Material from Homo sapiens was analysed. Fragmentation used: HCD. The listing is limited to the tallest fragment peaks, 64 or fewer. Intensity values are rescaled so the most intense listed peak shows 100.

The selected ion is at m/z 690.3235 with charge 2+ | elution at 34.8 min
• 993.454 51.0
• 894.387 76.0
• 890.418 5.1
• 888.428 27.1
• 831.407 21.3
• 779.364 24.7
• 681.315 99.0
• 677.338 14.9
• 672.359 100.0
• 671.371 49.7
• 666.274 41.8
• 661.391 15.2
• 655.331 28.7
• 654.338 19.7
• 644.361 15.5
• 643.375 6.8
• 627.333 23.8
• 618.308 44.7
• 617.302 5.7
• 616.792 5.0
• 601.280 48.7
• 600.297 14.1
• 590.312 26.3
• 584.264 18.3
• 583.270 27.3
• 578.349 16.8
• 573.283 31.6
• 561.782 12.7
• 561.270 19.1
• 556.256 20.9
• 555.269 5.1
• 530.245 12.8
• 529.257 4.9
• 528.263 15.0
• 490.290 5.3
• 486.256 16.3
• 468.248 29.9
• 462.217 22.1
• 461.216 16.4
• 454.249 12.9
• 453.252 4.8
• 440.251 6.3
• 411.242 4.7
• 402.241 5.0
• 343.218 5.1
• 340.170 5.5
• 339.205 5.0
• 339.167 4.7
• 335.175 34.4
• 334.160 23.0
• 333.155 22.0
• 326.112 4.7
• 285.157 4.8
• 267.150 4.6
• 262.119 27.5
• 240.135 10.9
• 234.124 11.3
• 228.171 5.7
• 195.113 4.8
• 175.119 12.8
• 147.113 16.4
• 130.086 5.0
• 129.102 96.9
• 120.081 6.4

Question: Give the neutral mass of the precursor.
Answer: It comes to 1378.632 Da, via (m/z − 1.00728) × 2.

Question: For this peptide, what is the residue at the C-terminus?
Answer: That is lysine (K).

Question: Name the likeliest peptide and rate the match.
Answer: EEKVDISEDGMK (prob. 0.99)

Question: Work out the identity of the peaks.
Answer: {"129.102": "y(1)-H2O", "130.086": "y(1)-NH3", "147.113": "y(1)", "335.175": "y(3)", "468.248": "b(4)-H2O", "486.256": "b(4)", "583.270": "b(5)-H2O", "584.264": "b(5)-NH3", "601.280": "b(5)", "616.792": "y(11)-H2O^2+", "666.274": "y(6)", "681.315": "precursor-H2O^2+", "779.364": "y(7)", "894.387": "y(8)", "993.454": "y(9)"}

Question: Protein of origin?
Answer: Replication factor C subunit 5 (RFC5, P40937), residues 192 to 203.

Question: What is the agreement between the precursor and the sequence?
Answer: Theoretical m/z = 690.3216, thus error = +2.8 ppm.

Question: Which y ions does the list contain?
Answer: y1, y3, y6, y7, y8 and y9.